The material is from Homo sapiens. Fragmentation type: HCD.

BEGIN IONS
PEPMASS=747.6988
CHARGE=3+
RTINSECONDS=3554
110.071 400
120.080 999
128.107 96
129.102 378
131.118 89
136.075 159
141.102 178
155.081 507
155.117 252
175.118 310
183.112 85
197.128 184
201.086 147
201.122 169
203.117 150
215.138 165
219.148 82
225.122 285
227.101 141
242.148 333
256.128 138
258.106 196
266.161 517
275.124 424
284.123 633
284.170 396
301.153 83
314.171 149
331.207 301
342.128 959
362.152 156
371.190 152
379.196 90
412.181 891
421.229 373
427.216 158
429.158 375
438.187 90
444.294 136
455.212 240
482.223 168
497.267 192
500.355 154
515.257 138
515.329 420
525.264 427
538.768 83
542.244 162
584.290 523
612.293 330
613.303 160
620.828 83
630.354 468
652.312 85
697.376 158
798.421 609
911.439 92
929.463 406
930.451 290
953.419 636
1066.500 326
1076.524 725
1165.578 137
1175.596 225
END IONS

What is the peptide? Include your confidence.
PGEQISPEDIVFMTIYHHK
Probability: 99%

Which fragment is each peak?
284.170 (y2 +HK), 421.229 (y3 +H), 584.290 (y4 +Y), 697.376 (y5 +I), 798.421 (y6 +T), 929.463 (y7 +M), 1076.524 (y8 +F), 538.768 (y8^2+), 1175.596 (y9 +V), 155.081 (b2 +PG), 284.123 (b3 +E), 412.181 (b4 +Q), 525.264 (b5 +I), 612.293 (b6 +S), 953.419 (b9 +PED), 1066.500 (b10 +I), 1165.578 (b11 +V), 129.102 (y1-H2O), 266.161 (y2-H2O), 911.439 (y7-H2O), 256.128 (a3), 497.267 (a5), 183.112 (int(IS-H2O)), 197.128 (int(TI-H2O)), 201.122 (int(IS)), 215.138 (int(TI)), 227.101 (int(PE)), 242.148 (int(QI)), 258.106 (int(EQ)), 275.124 (int(HH)), 342.128 (int(PED)), 371.190 (int(EQI)), 427.216 (int(ISPE)), 429.158 (int(SPED)), 438.187 (int(YHH)), 455.212 (int(PEDI)), 515.257 (int(TIYH)), 110.071 (immonium H), 120.080 (immonium F), 136.075 (immonium Y)